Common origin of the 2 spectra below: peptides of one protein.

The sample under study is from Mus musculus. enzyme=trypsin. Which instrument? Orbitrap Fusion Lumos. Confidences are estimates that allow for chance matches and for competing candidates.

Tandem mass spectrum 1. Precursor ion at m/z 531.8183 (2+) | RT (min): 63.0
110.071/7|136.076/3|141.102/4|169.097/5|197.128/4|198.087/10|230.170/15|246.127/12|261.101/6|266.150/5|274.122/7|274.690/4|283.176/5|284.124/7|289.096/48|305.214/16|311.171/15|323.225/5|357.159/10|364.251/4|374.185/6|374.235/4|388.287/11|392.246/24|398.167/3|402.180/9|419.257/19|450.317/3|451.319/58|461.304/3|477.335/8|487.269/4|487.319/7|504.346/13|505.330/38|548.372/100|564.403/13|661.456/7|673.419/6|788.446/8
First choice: GAC(cam)LLPK(tmtpro) [strong, 95%]
Annotated peaks: {"y1": 451.319, "y2": 548.372, "y3": 661.456, "b3": 289.096, "b4": 402.180, "a3": 261.101, "a4": 374.185, "internal C(cam)L-28": 246.127, "internal C(cam)L": 274.122, "intact tag": 305.214}

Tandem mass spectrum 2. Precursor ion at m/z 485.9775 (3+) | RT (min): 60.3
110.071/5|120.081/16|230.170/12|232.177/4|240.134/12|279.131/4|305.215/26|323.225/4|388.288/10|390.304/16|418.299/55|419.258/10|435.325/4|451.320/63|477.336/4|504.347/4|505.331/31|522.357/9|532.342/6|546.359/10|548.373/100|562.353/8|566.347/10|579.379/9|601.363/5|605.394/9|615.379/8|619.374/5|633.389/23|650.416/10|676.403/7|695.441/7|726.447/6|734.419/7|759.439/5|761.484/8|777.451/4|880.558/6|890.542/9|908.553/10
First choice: LSQK(tmtpro)FPK(tmtpro) [strong, 90%]
Annotated peaks: {"y1": 451.320, "y2": 548.373, "y3": 695.441, "b4": 761.484, "b5": 908.553, "b5-18": 890.542, "a5": 880.558, "Imm-F": 120.081, "intact tag": 305.215}

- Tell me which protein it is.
  Albumin (ALB, P02769, Bos taurus).

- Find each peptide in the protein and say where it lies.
  GACLLPK (198-204), LSQKFPK (242-248).

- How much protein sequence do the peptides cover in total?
  They cover 14 of 607 residues (2%).